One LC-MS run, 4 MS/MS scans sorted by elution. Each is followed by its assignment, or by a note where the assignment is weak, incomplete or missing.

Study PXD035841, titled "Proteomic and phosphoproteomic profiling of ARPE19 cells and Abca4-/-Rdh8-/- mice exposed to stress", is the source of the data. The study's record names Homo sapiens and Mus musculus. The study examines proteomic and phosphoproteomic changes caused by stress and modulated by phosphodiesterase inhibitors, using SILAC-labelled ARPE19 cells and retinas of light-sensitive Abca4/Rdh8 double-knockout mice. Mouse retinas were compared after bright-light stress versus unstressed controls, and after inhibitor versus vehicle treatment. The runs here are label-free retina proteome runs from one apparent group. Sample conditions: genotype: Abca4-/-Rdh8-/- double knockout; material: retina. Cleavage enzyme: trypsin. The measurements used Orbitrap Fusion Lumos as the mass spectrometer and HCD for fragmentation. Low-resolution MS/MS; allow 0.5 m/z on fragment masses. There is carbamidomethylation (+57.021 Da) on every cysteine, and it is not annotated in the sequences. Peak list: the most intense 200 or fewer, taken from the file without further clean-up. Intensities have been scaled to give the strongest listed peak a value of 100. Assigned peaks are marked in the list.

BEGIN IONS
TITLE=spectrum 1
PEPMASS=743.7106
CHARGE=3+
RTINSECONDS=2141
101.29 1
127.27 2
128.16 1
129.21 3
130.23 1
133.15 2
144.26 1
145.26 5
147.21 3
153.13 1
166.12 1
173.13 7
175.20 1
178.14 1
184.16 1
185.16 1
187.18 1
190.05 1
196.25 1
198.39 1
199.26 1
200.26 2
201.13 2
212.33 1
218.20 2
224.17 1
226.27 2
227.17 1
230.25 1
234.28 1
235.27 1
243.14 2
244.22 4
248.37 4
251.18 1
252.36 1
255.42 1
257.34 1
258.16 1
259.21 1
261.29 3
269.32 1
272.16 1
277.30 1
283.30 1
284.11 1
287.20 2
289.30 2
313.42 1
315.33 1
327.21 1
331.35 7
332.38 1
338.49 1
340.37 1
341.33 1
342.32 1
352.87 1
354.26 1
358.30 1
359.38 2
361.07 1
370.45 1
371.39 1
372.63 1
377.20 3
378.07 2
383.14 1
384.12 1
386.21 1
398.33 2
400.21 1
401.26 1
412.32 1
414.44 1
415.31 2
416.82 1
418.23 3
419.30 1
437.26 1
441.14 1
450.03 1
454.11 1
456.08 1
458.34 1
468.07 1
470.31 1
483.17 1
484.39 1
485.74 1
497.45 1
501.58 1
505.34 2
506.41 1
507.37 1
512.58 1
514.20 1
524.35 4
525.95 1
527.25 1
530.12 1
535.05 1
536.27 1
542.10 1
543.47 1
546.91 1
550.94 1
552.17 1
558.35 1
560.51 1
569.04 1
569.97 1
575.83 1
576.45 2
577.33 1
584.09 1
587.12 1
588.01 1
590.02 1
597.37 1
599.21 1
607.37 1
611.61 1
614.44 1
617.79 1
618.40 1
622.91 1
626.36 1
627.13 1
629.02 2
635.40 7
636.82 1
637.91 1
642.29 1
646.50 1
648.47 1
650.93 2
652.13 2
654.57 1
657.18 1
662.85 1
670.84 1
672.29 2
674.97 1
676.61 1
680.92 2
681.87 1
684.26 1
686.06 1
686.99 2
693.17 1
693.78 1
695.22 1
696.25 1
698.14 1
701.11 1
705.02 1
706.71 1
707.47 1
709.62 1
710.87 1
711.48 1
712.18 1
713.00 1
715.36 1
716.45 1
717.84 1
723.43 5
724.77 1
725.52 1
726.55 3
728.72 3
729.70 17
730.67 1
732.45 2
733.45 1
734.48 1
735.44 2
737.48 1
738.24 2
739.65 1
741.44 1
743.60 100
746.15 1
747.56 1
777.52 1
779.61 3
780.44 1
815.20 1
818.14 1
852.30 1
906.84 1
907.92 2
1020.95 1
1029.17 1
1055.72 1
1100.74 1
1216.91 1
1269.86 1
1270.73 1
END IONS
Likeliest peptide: no confident match
Neutral mass: 2228.110 Da

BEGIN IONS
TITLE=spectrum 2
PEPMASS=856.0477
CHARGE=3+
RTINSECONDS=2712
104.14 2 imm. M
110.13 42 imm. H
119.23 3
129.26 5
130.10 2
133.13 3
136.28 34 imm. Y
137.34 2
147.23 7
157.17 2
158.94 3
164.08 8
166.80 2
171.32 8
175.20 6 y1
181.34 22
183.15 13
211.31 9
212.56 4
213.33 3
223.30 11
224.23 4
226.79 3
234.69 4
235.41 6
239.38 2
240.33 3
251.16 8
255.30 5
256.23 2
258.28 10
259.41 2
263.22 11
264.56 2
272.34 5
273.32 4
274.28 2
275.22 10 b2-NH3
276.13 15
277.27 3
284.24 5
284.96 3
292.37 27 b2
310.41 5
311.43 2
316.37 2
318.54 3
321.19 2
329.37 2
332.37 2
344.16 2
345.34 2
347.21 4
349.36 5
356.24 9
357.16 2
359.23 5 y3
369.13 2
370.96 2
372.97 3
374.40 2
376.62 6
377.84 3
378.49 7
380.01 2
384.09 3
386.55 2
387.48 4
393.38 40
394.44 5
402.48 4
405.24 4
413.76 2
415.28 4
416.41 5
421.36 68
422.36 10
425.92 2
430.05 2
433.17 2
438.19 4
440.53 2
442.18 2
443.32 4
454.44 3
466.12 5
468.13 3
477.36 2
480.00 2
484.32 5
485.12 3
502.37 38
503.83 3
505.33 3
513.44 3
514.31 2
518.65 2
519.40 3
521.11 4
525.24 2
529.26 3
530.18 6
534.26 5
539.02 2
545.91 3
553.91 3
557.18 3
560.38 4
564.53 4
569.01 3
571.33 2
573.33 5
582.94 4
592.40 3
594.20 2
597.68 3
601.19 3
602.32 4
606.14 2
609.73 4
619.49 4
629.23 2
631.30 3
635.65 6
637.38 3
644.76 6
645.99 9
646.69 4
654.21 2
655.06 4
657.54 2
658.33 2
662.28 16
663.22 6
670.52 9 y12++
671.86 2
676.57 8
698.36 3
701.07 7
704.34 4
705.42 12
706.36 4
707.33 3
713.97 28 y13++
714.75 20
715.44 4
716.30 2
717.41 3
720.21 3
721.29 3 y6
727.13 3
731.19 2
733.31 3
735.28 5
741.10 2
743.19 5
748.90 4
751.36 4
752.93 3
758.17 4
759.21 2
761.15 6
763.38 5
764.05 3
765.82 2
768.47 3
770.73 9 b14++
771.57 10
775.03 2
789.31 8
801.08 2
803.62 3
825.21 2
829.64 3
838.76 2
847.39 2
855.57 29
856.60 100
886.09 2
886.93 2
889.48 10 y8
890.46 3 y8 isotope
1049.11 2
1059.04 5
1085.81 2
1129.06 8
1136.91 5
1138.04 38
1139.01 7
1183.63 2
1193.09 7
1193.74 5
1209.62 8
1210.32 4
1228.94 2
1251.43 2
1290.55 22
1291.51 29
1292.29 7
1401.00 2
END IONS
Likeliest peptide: YQGTDCALMVSANQHPATTCSPR via the M+1 peak
Match confidence: low, 60%
Other candidates: YQGTDCALMVSAN(+0.98)QHPATTCSPR - very low, 10%; YQGTDCALMVSANQ(+0.98)HPATTCSPR - very low, 10%
Protein match: 5-oxoprolinase (Oplah, Q8K010)
Neutral mass: 2565.121 Da (M+1 peak)

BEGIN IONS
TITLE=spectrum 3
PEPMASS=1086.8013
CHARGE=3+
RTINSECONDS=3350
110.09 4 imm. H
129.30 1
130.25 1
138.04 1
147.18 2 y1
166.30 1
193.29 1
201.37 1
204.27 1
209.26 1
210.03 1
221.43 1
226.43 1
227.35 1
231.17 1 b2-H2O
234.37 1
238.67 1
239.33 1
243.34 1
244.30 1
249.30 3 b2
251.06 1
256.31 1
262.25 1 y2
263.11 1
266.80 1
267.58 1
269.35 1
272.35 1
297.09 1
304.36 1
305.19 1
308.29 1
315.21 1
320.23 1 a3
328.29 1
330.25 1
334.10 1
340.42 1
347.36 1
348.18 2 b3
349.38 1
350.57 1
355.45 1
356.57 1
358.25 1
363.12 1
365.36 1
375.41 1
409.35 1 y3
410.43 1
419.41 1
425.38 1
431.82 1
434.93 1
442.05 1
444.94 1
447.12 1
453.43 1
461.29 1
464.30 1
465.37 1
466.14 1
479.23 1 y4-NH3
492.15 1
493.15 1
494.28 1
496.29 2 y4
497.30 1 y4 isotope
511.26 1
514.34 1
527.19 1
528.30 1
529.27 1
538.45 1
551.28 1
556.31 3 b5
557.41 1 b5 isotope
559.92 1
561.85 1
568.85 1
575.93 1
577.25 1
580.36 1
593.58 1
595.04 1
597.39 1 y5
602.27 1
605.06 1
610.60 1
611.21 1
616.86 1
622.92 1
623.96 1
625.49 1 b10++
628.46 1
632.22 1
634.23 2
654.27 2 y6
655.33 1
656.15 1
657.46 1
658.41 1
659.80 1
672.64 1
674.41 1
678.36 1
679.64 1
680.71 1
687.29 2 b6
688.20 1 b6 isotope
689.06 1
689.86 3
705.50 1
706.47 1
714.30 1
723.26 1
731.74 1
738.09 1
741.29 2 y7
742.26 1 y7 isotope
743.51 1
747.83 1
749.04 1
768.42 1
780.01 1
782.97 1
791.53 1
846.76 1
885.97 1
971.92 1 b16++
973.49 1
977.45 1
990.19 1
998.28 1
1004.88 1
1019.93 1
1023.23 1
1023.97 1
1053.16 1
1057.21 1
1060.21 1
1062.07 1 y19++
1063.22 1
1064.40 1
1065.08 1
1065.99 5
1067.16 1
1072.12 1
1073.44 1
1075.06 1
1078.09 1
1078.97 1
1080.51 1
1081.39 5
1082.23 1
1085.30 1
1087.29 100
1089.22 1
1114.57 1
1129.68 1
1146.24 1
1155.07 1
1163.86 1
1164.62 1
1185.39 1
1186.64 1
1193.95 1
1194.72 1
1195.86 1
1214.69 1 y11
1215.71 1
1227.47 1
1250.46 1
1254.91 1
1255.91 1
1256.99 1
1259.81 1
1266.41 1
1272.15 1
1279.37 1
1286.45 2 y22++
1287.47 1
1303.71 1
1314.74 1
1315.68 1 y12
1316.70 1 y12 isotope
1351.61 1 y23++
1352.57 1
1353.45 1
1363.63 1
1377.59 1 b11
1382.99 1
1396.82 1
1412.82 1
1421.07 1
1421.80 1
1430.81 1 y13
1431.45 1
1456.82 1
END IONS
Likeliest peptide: M(+15.99)TVAHMWFDNQIHEADTTEDQSGTSFDK via the M+1 peak
Match confidence: moderate, 70%
Other candidates: M(+15.99)TVAHMWFDNQIHEADTTEDQ(+0.98)SGTSFDK - very low, 5%
Neutral mass: 3257.382 Da (M+1 peak)

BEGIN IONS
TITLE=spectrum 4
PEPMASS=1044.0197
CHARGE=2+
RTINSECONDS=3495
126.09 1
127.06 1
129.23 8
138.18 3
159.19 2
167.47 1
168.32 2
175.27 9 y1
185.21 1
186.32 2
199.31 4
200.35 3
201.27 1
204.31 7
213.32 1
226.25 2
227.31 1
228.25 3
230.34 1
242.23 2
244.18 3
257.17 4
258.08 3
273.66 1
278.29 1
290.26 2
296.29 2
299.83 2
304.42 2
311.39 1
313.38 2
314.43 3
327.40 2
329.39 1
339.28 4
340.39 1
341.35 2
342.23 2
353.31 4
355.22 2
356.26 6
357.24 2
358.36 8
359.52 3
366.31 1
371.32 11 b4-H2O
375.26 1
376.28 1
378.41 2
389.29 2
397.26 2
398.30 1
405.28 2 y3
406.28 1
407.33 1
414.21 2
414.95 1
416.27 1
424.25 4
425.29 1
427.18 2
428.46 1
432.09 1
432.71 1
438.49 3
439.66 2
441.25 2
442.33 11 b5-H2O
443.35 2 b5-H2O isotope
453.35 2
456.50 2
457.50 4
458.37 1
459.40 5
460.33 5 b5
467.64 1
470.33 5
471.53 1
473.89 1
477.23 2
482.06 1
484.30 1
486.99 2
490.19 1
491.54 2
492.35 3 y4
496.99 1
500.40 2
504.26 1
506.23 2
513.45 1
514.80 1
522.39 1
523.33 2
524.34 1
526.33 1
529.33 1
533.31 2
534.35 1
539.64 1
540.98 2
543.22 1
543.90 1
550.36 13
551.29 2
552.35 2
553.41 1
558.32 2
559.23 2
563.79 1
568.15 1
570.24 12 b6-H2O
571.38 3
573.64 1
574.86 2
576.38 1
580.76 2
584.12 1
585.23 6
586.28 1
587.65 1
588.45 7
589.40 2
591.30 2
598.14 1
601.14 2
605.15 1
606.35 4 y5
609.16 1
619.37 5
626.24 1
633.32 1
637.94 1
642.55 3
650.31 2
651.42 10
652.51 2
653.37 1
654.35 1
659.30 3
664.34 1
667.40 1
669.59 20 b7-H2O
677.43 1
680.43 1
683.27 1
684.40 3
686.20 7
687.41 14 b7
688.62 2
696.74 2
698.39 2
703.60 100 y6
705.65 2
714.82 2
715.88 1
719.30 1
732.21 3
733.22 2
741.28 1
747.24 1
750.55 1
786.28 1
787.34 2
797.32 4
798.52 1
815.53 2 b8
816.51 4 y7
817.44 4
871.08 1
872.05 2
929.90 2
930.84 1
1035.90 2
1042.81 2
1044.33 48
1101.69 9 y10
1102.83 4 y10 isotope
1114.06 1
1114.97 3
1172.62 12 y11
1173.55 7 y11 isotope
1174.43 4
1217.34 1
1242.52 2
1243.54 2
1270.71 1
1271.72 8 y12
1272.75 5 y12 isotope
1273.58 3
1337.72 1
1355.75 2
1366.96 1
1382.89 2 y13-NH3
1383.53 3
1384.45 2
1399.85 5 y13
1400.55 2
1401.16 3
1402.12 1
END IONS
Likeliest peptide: ETTGAQVQVAGDLLPNSTER via the M+1 peak
Match confidence: high, 85%
Bonds covered: 11 of 19
Neutral mass: 2086.025 Da (M+1 peak)